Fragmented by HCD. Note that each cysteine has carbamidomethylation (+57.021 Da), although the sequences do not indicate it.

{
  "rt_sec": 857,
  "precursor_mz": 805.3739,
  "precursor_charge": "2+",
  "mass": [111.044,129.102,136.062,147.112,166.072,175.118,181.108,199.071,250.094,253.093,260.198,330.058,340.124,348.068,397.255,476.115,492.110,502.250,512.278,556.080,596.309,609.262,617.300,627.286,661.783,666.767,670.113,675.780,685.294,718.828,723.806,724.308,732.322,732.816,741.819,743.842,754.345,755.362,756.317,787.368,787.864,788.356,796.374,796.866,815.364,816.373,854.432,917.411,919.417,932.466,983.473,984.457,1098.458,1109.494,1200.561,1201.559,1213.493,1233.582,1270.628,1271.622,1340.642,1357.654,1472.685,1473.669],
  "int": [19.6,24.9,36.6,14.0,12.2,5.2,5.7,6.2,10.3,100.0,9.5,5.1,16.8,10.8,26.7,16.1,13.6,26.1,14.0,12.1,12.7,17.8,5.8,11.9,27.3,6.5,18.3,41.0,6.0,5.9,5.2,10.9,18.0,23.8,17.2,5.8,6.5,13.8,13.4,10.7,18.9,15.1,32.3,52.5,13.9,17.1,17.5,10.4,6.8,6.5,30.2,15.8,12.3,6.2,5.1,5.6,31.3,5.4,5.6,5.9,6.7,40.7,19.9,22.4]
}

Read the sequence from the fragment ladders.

Charge 2+ and m/z 805.3739 put the neutral mass of the precursor at 1608.733 Da.

y fragments, read from the C-terminus, starting with one water and one proton (19.018):
y1 147.112: +128.094 = K
y2 260.198: +113.086 = L/I
y3 397.255: +137.057 = H
y4 512.278: +115.023 = D
y6 755.362: +243.084 = a gap that could be D + Q, or E + N, or G + W
y7 854.432: +99.070 = V
y8 983.473: +129.041 = E
y(n) 1270.628: +287.155 = a gap that could be M + R
y(n) 1357.654: +87.026 = S
y(n) 1472.685: +115.031 = D
Gap from the last y ion to MH+: 137.06 = H

b series from the N-terminal end, starting value H+ (1.007):
b2 253.093: +252.086 = a gap that could be D + H
b3 340.124: +87.031 = S
b(n) 756.317: +416.193 = an unresolved gap
b(n) 1098.458: +342.141 = an unresolved gap
b(n) 1213.493: +115.035 = D
Last b -> MH+ - H2O (whole peptide): 378.24 = an unresolved gap

That gives HDS(287.155 Da)EV(243.084 Da)DHLK; these steps do not settle the rest. Read L as L or I.

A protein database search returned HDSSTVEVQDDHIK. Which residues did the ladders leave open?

The gap of 287.155 is STV, calculated 287.148.
The gap of 243.084 is QD, calculated 243.086.
Total: 1608.738 Da calculated, 1608.733 Da from the precursor.

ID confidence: very high
Ion assignments:
147.112 y1
260.198 y2
397.255 y3
512.278 y4
755.362 y6
854.432 y7
983.473 y8
1270.628 y11
1357.654 y12
1472.685 y13
253.093 b2
340.124 b3
756.317 b7
1098.458 b10
1213.493 b11
675.780 b12^2
732.322 b13^2
129.102 y1-H2O
1340.642 y12-NH3
609.262 b6-H2O
666.767 b12-H2O^2
723.806 b13-NH3^2
796.374 prec-H2O^2
796.866 prec-NH3^2
1271.622 y11 M+1